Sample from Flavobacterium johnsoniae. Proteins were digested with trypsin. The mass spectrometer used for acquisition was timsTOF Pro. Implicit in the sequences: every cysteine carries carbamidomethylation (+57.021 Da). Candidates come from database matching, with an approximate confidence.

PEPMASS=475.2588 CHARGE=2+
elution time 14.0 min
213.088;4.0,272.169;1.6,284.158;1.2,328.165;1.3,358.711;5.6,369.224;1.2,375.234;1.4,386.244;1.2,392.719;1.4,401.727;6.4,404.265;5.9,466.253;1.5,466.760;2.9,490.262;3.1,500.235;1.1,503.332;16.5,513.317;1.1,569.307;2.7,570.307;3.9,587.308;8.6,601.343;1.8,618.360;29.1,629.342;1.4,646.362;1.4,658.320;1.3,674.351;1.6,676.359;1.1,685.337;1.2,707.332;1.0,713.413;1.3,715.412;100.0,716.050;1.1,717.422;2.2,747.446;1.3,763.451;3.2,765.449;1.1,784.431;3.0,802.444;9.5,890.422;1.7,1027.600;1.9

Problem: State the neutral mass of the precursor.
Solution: 948.503 Da; that is (m/z − 1.00728) times 2.

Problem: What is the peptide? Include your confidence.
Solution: FSPDVTRK [99%]

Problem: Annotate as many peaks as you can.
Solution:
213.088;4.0 internal PD,272.169;1.6 n/a,284.158;1.2 n/a,328.165;1.3 n/a,358.711;5.6 n/a,369.224;1.2 n/a,375.234;1.4 n/a,386.244;1.2 n/a,392.719;1.4 y7-H2O 2+,401.727;6.4 y7 2+,404.265;5.9 y3,466.253;1.5 parent-H2O 2+,466.760;2.9 n/a,490.262;3.1 n/a,500.235;1.1 n/a,503.332;16.5 y4,513.317;1.1 n/a,569.307;2.7 internal PDVTR,570.307;3.9 n/a,587.308;8.6 n/a,601.343;1.8 n/a,618.360;29.1 y5,629.342;1.4 n/a,646.362;1.4 n/a,658.320;1.3 n/a,674.351;1.6 n/a,676.359;1.1 n/a,685.337;1.2 n/a,707.332;1.0 n/a,713.413;1.3 n/a,715.412;100.0 y6,716.050;1.1 n/a,717.422;2.2 n/a,747.446;1.3 n/a,763.451;3.2 n/a,765.449;1.1 n/a,784.431;3.0 y7-H2O,802.444;9.5 y7,890.422;1.7 n/a,1027.600;1.9 n/a

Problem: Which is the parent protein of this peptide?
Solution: Amino acid dehydrogenase (BKM63_03625, A0A1J7BXF1), residues 170 to 177; it is shared, with other genes numbering 1.

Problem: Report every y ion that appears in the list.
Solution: y3, y4, y5, y6 and y7.